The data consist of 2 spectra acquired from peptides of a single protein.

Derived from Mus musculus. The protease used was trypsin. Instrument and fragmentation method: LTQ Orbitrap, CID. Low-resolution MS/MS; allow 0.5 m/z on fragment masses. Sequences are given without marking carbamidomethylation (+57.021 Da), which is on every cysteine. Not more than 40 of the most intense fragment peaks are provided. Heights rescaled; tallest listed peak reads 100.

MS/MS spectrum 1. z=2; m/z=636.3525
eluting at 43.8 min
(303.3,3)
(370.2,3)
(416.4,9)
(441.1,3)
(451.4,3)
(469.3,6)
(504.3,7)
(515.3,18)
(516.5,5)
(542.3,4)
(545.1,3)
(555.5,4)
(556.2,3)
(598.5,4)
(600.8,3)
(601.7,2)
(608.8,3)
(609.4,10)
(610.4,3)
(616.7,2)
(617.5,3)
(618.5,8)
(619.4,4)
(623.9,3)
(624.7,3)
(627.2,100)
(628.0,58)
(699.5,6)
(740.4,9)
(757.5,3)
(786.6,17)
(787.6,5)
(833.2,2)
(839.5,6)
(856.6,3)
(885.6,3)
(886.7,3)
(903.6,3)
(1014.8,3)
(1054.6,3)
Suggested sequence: QEEVSAIVIQR
Reliability: very high, 99%
What each peak is: y2 = 303.3 | b3-17 = 370.2 | y3 = 416.4 | b4-17 = 469.3 | y4 = 515.3 | y4 isotope = 516.5 | p-18^2+ = 627.2 | y6 = 699.5 | b7-17 = 740.4 | b7 = 757.5 | y7 = 786.6 | y7 isotope = 787.6 | b8-17 = 839.5 | b8 = 856.6 | y8 = 885.6 | y9 = 1014.8

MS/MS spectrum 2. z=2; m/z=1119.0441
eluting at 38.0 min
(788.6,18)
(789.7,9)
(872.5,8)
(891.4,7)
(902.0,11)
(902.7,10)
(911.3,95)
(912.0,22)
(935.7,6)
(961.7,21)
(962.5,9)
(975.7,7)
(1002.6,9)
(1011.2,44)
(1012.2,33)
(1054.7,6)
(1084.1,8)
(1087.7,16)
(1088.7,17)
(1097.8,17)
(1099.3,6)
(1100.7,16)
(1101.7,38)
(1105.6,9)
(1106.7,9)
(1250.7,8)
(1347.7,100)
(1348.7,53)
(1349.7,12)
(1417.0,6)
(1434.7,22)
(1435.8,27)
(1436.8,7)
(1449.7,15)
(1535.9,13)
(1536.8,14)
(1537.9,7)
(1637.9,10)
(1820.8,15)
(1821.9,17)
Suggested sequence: TDVTPSTTSPPSYDSVTKPEK
Reliability: very high, 99%
What each peak is: y7 = 788.6 | y7 isotope = 789.7 | b9-18 = 872.5 | y17-18^2+ = 902.0 | y17^2+ = 911.3 | y18^2+ = 961.7 | y19^2+ = 1011.2 | y11 = 1250.7 | y12 = 1347.7 | y12 isotope = 1348.7 | y13 = 1434.7 | b14 = 1449.7 | y14 = 1535.9 | y17 = 1820.8 | y17 isotope = 1821.9

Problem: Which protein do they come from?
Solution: Sodium channel protein type 2 subunit alpha (Scn2a, B1AWN6).